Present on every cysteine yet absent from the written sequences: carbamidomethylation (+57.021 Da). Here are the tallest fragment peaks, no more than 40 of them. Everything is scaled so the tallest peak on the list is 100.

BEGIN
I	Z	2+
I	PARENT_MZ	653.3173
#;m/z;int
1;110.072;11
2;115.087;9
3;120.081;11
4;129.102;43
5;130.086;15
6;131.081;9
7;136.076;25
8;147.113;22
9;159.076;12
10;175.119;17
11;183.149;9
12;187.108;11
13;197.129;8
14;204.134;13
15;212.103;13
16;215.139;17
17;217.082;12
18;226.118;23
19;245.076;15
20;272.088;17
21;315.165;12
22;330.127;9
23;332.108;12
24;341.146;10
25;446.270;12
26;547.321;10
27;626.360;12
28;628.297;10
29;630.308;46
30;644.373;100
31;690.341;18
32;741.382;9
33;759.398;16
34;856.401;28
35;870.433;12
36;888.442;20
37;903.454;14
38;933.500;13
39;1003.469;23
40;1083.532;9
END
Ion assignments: y1-H2O (129.102), y1 (147.113), y7 (690.341), b3-H2O (272.088), y1-NH3 (130.086), y9 (903.454), y2 (204.134), y3-NH3 (315.165), y2-NH3 (187.108)
Proposed sequence: DSSINVADATQGK 0.90
Elemental formula: C52H88N16O23
Calculated monoisotopic mass: 1304.6208 Da
Error: -0.6 ppm
Explained intensity: 23%
Bonds covered: 4 of 12
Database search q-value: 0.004
Observed mass: 1304.620 Da
Termini: one end was not made by the enzyme
Order not fixed by the main ion series: D1-I4, N5-V6, A7-Q11

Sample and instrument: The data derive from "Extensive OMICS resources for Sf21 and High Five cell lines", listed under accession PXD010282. Organisms in this study: Spodoptera frugiperda and Trichoplusia ni. Recorded for this sample: strain: Sf21; material: cells; extract: tryptic peptides, high pH reversed-phase prefractionated; method: MaxQuant Andromeda peak list, HCD FTMS. The peptides come from proteins digested with trypsin. Note that fragments of known charge are reported as if singly charged.